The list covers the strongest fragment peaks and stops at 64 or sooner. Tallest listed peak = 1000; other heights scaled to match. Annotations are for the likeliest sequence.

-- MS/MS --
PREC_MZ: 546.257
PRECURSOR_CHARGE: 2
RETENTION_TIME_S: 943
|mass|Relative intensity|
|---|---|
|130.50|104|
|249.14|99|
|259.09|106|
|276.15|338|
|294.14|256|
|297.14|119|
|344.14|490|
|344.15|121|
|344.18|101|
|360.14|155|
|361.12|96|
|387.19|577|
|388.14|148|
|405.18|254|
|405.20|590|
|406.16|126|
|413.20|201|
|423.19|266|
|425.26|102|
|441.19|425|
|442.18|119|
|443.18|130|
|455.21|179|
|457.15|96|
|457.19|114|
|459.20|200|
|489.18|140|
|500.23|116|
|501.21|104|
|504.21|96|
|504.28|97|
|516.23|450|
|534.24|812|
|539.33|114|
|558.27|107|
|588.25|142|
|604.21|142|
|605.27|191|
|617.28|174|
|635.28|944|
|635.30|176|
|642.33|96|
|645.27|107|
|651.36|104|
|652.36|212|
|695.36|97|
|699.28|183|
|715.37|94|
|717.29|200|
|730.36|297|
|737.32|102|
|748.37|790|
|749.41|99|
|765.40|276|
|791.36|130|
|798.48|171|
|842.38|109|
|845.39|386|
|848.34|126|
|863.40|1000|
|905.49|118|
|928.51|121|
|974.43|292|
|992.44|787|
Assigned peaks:
y7 863.40
y5 635.28
y4 534.24
y6 748.37
y8 992.44
y3 405.20
y3-H2O 387.19
b3 344.14
y4-H2O 516.23
y7-H2O 845.39
y2 276.15
y6-H2O 730.36
y8-H2O 974.43
EDLT internal 459.20
y5-H2O 617.28
TEE internal 360.14
TEEE internal 489.18
b5 558.27
EE internal 259.09
Leading candidate: VEDLTEEEK [almost certain, 99%]
PTMs: none
Theoretical neutral mass: 1090.5030 Da
Explained intensity: 57%
Bond coverage: 7 of 8
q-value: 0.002
Measured neutral mass: 1090.499 Da

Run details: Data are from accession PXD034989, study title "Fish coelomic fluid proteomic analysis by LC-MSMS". The proteins were cleaved with trypsin. For these measurements the instrument was timsTOF Pro.